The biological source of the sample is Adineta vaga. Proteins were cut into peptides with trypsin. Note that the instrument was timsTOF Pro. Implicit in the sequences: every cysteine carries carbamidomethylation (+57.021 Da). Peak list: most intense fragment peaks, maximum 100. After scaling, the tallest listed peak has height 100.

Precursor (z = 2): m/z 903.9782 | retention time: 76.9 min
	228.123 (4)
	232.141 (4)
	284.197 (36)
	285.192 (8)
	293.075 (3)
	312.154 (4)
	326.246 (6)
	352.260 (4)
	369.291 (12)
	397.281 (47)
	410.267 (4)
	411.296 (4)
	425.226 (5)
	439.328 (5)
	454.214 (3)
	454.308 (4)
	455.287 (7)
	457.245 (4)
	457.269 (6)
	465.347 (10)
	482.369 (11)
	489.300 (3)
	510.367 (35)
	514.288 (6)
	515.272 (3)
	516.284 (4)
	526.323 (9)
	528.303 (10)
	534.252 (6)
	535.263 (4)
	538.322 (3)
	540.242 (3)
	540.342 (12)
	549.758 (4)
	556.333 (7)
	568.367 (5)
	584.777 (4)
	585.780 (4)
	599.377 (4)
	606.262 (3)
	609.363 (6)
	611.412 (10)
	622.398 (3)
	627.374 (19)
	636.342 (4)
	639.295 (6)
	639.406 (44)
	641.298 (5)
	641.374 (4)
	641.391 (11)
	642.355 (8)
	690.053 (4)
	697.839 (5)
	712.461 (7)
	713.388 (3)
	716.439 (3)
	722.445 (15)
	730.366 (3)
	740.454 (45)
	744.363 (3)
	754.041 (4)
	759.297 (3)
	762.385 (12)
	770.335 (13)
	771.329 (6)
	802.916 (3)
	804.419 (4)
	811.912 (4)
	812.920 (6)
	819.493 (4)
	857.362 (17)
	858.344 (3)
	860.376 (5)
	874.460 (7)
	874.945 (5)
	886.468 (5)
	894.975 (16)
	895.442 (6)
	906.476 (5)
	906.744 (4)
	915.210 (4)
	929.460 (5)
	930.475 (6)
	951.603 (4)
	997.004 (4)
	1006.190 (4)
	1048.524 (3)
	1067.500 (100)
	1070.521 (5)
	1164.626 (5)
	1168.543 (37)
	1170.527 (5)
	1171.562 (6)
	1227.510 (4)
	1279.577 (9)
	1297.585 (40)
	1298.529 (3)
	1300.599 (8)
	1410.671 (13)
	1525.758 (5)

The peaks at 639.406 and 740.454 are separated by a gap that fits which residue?
Taking the difference yields 101.048, in agreement with threonine (T), residue mass 101.048.

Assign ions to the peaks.
  540.24 y4
  641.30 y5 +T
  770.34 y6 +E
  857.36 y7 +S
  1067.50 y9 +PL
  534.25 y9++
  1168.54 y10 +T
  584.78 y10++
  1297.59 y11 +E
  1410.67 y12 +L
  762.39 y13++ +L
  811.91 y14++ +V
  284.20 b3 +ALV
  397.28 b4 +L
  510.37 b5 +L
  639.41 b6 +E
  740.45 b7 +T
  1279.58 y11-H2O
  802.92 y14-H2O++
  722.45 b7-H2O
  819.49 b8-H2O
  482.37 a5
  611.41 a6
  712.46 a7
  894.98 precursor-H2O++
  326.25 int(LVL)
  439.33 int(LVLL)
  455.29 int(VLLE)

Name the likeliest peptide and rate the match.
ALVLLETPLSETDSYR
Reliability: high

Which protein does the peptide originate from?
Leucine-rich repeat-containing protein 23 (EDS130_LOCUS7759, A0A813WNM5, Adineta ricciae), residues 273 to 288 (shared; other genes: 5).

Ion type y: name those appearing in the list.
y4, y5, y6, y7, y9, y10, y11, y12, y13 and y14.

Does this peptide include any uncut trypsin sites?
There are none.

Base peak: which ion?
Peak m/z 1067.500 -> y9: the last 9 residues (PLSETDSYR), charge 1+.